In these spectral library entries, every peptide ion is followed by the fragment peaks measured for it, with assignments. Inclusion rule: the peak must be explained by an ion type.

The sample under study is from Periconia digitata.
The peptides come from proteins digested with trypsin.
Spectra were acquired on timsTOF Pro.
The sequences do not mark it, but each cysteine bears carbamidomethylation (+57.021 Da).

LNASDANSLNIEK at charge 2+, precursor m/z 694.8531
228.130|0.08 b2;
299.167|0.08 b3;
386.200|0.04 b4;
389.234|0.05 y3;
484.199|0.05 b5-NH3;
501.225|0.07 b5;
503.276|0.12 y4;
555.236|0.04 b6-NH3;
572.267|0.06 b6;
616.356|0.11 y5;
685.844|0.11 p-H2O++;
703.392|0.25 y6;
756.310|0.05 b8-NH3;
773.340|0.06 b8;
800.408|0.03 y7-NH3;
817.434|0.36 y7;
869.394|0.05 b9-NH3;
886.422|0.04 b9;
888.471|0.33 y8;
983.438|0.03 b10-NH3;
1000.465|0.05 b10;
1003.499|0.48 y9;
1072.513|0.05 y10-H2O;
1090.533|0.70 y10;
1096.518|0.03 b11-NH3;
1113.544|0.06 b11;
1144.547|0.08 y11-NH3;
1161.570|0.72 y11;
1258.591|0.13 y12-NH3;
1275.613|0.25 y12;
1388.690|1.00 p
Probability correct: 99%

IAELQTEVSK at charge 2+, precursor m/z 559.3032
314.167|0.12 b3;
467.254|0.05 y8++;
494.254|0.05 y9-NH3++;
502.766|0.05 y9++;
563.297|0.41 y5;
673.350|0.05 y6-H2O;
674.331|0.15 y6-NH3;
691.362|0.40 y6;
768.367|0.04 b7-NH3;
804.441|0.62 y7;
915.472|0.13 y8-H2O;
916.450|0.05 y8-NH3;
933.482|1.00 y8;
1004.521|0.90 y9
Probability correct: 99%